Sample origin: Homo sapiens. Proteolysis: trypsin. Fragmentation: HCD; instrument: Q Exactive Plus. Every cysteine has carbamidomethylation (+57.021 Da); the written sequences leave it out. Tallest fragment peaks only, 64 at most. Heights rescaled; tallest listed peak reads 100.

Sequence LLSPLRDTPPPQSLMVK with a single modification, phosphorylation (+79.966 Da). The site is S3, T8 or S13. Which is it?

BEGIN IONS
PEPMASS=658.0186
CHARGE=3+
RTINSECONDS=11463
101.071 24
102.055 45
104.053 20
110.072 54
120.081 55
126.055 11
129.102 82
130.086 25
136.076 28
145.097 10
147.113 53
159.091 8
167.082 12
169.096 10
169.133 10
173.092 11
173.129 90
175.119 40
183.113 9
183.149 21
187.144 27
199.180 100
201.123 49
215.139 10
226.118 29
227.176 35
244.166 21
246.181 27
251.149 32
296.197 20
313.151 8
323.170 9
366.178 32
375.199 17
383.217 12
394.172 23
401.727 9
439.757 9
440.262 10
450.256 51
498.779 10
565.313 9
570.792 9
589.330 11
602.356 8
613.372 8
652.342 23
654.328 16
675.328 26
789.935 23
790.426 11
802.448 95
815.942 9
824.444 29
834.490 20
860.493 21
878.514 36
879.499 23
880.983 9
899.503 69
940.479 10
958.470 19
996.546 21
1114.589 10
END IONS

The modified site is S3, giving LLS[+79.9663]PLRDTPPPQSLMVK. A fit to b(3) at 394.172 and y(14)++ at 789.935 is obtained with S3 and not with T8. A fit to y(8)++ at 450.256, y(7) at 802.448 and y(8) at 899.503 is obtained with S3 and not with S13.

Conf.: high
Annotated peaks:
  101.07 immonium Q
  104.05 immonium M
  129.10 y(1)-H2O
  130.09 y(1)-NH3
  147.11 y(1)
  173.13 internal-SL-CO
  183.11 internal-SL-H2O
  199.18 a(2)
  201.12 internal-SL
  226.12 internal-PQ
  227.18 b(2)
  246.18 y(2)
  296.20 b(3)-H3PO4
  313.15 internal-PQS
  323.17 internal-PPQ
  366.18 a(3)
  394.17 b(3)
  401.73 y(7)++
  439.76 b(8)-H3PO4++
  440.26 b(8)-H3PO4++ M+1
  450.26 y(8)++
  498.78 y(9)++
  652.34 precursor-NH3+++
  654.33 internal-PPQSLM
  789.94 y(14)++
  802.45 y(7)
  824.44 y(15)-H3PO4++
  878.51 b(8)-H3PO4
  880.98 y(16)-H3PO4++
  899.50 y(8)
  958.47 b(8)-H2O
  996.55 y(9)